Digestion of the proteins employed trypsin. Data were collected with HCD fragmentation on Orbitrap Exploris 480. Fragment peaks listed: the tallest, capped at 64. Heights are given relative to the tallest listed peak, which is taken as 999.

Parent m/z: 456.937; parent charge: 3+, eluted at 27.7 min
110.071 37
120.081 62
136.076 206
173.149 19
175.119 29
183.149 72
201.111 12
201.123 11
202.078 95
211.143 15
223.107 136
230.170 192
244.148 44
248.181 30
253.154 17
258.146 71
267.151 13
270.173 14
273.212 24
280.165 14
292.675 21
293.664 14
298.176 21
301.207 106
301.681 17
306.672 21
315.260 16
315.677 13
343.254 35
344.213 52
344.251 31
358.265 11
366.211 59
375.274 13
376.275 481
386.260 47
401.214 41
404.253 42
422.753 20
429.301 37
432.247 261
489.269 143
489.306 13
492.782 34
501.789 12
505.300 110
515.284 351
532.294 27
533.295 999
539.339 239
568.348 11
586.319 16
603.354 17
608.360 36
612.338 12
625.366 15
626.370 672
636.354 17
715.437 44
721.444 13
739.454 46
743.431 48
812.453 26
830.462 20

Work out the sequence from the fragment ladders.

The uncharged mass of the precursor at m/z 456.937 (3+) is 1367.789 Da.

y series (read from the C-terminus; start 19.018, water plus a proton):
y1 376.275: +357.257 = K(+229.16)
y2 539.339: +163.064 = Y
y3 626.370: +87.031 = S
y4 739.454: +113.084 = L/I
From the final y ion to the full peptide (MH+): 629.34 = a gap, not read here

Series: b; read from: N-terminus; start: a proton (1.007):
b1 301.207: +300.200 = A with the terminal +229.16
b2 432.247: +131.040 = M
b3 533.295: +101.048 = T
b5 743.431: +210.136 = perhaps L/I + P (order unknown)
b6 830.462: +87.031 = S
Between the last b ion and the whole peptide (MH+ - H2O): 520.32 = perhaps K(+229.16) + Y (order unknown)

Across the two ladders, b 533.295 to the complement of y 739.454: 97.05 = P

The peptide that matches is (tmt)-AMTPISYK(tmt), with a calculated mass of 1367.789 Da. The steps do not tell L from I, so the letters chosen there are not shown by the ladders.

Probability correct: 99%
Labelled peaks: imm Y 136.076 | int. PI-CO 183.149 | int. IS 201.123 | int. PI 211.143 | cleaved tag 230.170 | y2^2+ 270.173 | a1 273.212 | int. PIS-H2O 280.165 | int. PIS 298.176 | b1 301.207 | y1-H2O 358.265 | y1 376.275 | a2 404.253 | b2 432.247 | a3 505.300 | b3-H2O 515.284 | b3 533.295 | y2 539.339 | y3-H2O 608.360 | b4-H2O 612.338 | y3 626.370 | a5 715.437 | y4-H2O 721.444 | y4 739.454 | b5 743.431 | b6-H2O 812.453 | b6 830.462